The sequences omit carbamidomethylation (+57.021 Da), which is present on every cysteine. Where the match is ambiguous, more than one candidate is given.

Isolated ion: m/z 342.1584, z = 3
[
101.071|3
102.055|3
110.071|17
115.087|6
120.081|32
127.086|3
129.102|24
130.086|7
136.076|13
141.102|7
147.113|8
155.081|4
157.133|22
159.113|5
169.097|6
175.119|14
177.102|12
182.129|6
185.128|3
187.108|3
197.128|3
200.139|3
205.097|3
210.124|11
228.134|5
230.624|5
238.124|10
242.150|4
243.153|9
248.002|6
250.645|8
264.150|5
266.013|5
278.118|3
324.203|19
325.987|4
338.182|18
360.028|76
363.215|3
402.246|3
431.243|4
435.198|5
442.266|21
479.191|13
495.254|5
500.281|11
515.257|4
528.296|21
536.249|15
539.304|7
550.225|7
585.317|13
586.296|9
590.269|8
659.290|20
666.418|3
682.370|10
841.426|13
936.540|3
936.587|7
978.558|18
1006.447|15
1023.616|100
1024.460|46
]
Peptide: YRDDHYR
Estimated confidence: high
Theoretical neutral mass: 1023.4522 Da
Share of listed intensity explained: 18%
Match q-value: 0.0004
Measured neutral mass: 1023.453 Da
Residues the ladder does not order: Y1-D3
Fragment assignments:
[
101.071|3 [n/a]
102.055|3 [n/a]
110.071|17 [imm. H]
115.087|6 [n/a]
120.081|32 [n/a]
127.086|3 [n/a]
129.102|24 [n/a]
130.086|7 [n/a]
136.076|13 [imm. Y]
141.102|7 [n/a]
147.113|8 [n/a]
155.081|4 [n/a]
157.133|22 [n/a]
159.113|5 [n/a]
169.097|6 [n/a]
175.119|14 [y1]
177.102|12 [n/a]
182.129|6 [n/a]
185.128|3 [n/a]
187.108|3 [n/a]
197.128|3 [n/a]
200.139|3 [n/a]
205.097|3 [n/a]
210.124|11 [n/a]
228.134|5 [n/a]
230.624|5 [n/a]
238.124|10 [y3^2]
242.150|4 [n/a]
243.153|9 [n/a]
248.002|6 [n/a]
250.645|8 [n/a]
264.150|5 [n/a]
266.013|5 [n/a]
278.118|3 [n/a]
324.203|19 [n/a]
325.987|4 [n/a]
338.182|18 [y2]
360.028|76 [n/a]
363.215|3 [n/a]
402.246|3 [n/a]
431.243|4 [n/a]
435.198|5 [b3]
442.266|21 [n/a]
479.191|13 [n/a]
495.254|5 [n/a]
500.281|11 [n/a]
515.257|4 [n/a]
528.296|21 [n/a]
536.249|15 [n/a]
539.304|7 [n/a]
550.225|7 [b4]
585.317|13 [n/a]
586.296|9 [n/a]
590.269|8 [y4]
659.290|20 [n/a]
666.418|3 [n/a]
682.370|10 [n/a]
841.426|13 [n/a]
936.540|3 [n/a]
936.587|7 [n/a]
978.558|18 [n/a]
1006.447|15 [n/a]
1023.616|100 [n/a]
1024.460|46 [parent]
]

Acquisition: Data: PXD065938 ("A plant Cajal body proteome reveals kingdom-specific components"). This one is from Nicotiana benthamiana. Sample details: material: leaf nuclear fractions and isolated Cajal bodies; extract: fluorescence-activated sorted nuclei and particles, crosslink reversed; method: label-free, Orbitrap Exploris 480, top20 HCD; pooled peak list. Digest: trypsin. The peak lists were processed by MaxQuant, which moves fragments of known charge to their 1+ m/z.